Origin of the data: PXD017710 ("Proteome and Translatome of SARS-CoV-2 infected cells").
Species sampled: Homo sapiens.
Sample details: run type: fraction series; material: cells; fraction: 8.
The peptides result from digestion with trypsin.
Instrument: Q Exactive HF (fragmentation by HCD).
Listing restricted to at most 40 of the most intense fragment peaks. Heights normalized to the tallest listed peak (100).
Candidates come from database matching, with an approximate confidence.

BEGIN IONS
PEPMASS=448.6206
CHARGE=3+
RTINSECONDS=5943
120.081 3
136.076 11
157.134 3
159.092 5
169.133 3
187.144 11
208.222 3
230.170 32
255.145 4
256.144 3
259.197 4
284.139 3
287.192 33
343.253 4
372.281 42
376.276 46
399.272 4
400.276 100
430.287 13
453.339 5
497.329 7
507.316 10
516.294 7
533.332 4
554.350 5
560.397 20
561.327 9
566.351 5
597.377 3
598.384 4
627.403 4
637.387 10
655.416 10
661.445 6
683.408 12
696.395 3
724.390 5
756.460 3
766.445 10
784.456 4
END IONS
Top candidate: [+229.1629]-GLPWTLAK[+229.1629]
How sure: 0.99
Molecular formula: C59[13C]8H108N12[15N]2O14; Monoisotopic mass: 1342.8379 Da; Precursor mass error: +1.6 ppm; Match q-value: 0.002; Neutral mass: 1342.840 Da
Matched peaks: y1+ (376.276), y3+ (560.397), y4+ (661.445), b1+ (287.192), b2+ (400.276), b3+ (497.329), b4+ (683.408), b5+ (784.456), y2-NH3+ (430.287), b5-H2O+ (766.445), a1+ (259.197), a2+ (372.281), a4+ (655.416), a5+ (756.460), PW-CO internal (256.144), PW internal (284.139), Imm-W (159.092), intact tag (230.170)